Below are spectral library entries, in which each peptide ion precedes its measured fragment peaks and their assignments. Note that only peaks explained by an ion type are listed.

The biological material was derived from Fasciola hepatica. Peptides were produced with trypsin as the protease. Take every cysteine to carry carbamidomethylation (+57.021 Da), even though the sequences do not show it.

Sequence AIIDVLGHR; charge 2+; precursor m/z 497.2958
peak(157.13, 16) <a2>
peak(185.13, 14) <b2>
peak(312.18, 5) <y2>
peak(413.24, 13) <b4>
peak(482.28, 29) <y4>
peak(512.31, 15) <b5>
peak(625.39, 5) <b6>
peak(696.38, 63) <y6>
peak(809.46, 100) <y7>
Confidence: very strong

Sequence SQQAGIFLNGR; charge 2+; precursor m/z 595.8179
peak(216.10, 20) <b2>
peak(329.16, 9) <y3-NH3>
peak(344.15, 35) <b3>
peak(346.17, 13) <y3>
peak(415.20, 18) <b4>
peak(459.26, 20) <y4>
peak(488.27, 9) <y9^2>
peak(568.26, 10) <b6-NH3>
peak(585.29, 9) <b6>
peak(587.31, 24) <precursor-NH3^2>
peak(606.34, 93) <y5>
peak(719.41, 23) <y6>
peak(776.43, 91) <y7>
peak(830.46, 9) <y8-NH3>
peak(847.49, 61) <y8>
peak(958.52, 18) <y9-NH3>
peak(975.55, 100) <y9>
peak(1103.58, 10) <y10>
peak(1190.63, 68) <precursor>
Confidence: very strong